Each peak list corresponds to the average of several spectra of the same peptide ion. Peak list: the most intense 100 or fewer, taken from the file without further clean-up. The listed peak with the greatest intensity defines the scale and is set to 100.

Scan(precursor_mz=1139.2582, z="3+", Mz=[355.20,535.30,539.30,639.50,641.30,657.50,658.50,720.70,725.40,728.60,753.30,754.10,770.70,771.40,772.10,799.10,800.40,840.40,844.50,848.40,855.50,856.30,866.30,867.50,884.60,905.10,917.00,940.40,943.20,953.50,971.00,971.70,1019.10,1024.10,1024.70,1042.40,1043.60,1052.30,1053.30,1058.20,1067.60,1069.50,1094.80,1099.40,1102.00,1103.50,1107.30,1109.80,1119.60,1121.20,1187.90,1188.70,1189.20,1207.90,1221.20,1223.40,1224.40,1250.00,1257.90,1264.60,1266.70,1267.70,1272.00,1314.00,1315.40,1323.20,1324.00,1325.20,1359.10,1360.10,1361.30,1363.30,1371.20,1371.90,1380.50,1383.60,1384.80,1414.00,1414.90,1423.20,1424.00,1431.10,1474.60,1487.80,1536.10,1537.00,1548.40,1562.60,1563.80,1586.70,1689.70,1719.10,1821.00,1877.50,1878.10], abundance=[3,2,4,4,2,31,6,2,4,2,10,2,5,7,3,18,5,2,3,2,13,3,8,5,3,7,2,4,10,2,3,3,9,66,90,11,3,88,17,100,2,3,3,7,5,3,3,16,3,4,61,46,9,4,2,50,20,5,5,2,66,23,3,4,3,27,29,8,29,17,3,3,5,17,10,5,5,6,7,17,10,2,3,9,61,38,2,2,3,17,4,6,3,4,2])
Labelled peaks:
- 657.50: y6
- 770.70: y14++
- 799.10: y15++
- 855.50: y16++
- 905.10: y17++
- 1052.30: y19++
- 1109.80: y20++
- 1223.40: y23++
- 1266.70: y24++
- 1359.10: y26++
- 1423.20: y27++
- 1536.10: y29++
- 1586.70: y30++
- 1058.20: y30+++
- 771.40: b7
- 884.60: b8
- 971.70: b9
- 1042.40: b10
- 1380.50: b26++
- 639.50: y6-H2O
- 753.30: b7-H2O
- 1024.70: y29+++ or b10-H2O
- 1187.90: y22++ or y11
- 658.50: y6 M+1
- 1043.60: b10 M+1
Candidate peptides: {"IMTPEQALSAGVDYMVIGRPVTQSVDPAQTLK": "99%"}
Chemical formula: C149H247N39O48S2
Explained intensity: 57%
Residues whose order the peaks leave open: I1-M2, P4-E5, G11-V12, Y14-M15, R19-D26, P27-K32

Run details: The sample comes from Escherichia coli. Peptides were fragmented with CID. MS2 resolution: low (0.5 m/z tolerance).